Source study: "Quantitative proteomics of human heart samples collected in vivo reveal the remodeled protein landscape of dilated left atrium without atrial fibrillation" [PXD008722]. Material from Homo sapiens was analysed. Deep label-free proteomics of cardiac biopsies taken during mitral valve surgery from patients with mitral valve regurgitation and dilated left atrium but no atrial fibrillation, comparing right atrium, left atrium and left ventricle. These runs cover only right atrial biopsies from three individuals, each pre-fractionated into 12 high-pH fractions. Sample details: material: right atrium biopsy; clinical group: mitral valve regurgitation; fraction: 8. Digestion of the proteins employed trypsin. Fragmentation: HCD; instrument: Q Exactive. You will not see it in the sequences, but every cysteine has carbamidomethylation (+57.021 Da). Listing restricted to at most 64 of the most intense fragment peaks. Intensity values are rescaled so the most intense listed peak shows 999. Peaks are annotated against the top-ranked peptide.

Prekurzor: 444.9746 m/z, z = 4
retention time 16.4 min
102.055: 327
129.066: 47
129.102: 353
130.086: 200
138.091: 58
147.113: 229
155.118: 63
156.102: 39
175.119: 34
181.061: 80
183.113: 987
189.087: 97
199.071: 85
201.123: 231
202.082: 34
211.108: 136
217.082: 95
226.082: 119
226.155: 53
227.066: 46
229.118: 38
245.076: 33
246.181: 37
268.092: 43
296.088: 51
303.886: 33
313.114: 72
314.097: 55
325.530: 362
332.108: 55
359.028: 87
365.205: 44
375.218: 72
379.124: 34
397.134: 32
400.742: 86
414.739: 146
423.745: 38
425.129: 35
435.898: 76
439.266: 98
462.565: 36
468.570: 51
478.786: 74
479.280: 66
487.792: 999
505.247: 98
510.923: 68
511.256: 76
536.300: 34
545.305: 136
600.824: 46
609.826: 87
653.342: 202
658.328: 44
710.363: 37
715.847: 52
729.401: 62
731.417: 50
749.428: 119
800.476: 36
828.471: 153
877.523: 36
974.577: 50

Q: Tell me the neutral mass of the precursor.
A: Mass (neutral) 1775.869 Da, computed as (m/z − 1.00728) × 4.

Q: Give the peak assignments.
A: 102.055 -> a(1) | 129.102 -> y(1)-H2O | 130.086 -> y(1)-NH3 | 147.113 -> y(1) | 189.087 -> internal SE-CO | 199.071 -> internal SE-H2O | 201.123 -> a(2) | 202.082 -> internal NS | 211.108 -> b(2)-H2O | 217.082 -> internal SE | 226.155 -> internal PK | 227.066 -> internal ED-H2O | 229.118 -> b(2) | 245.076 -> internal ED | 246.181 -> y(2) | 314.097 -> internal SED-H2O | 325.530 -> y(8)+++ | 332.108 -> internal SED | 375.218 -> y(6)++ | 435.898 -> y(11)+++ | 439.266 -> y(7)++ | 478.786 -> y(8)-H2O++ | 479.280 -> y(8)-NH3++ | 487.792 -> y(8)++ | 536.300 -> y(9)-H2O++ | 545.305 -> y(9)++ | 600.824 -> y(10)-H2O++ | 609.826 -> y(10)++ | 653.342 -> y(11)++ | 710.363 -> y(12)++ | 729.401 -> internal PKFREA | 731.417 -> y(6)-H2O | 749.428 -> y(6) | 877.523 -> y(7) | 974.577 -> y(8)

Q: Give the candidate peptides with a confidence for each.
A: EVENSEDPKFREAVK
P(correct): 99%
Competing matches: none

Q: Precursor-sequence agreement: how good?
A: The calculated m/z equals 444.9745; accordingly, the error equals +0.2 ppm.

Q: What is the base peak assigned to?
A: The ion at m/z 487.792 is y(8)++, corresponding to the last 8 residues (PKFREAVK), charge 2+.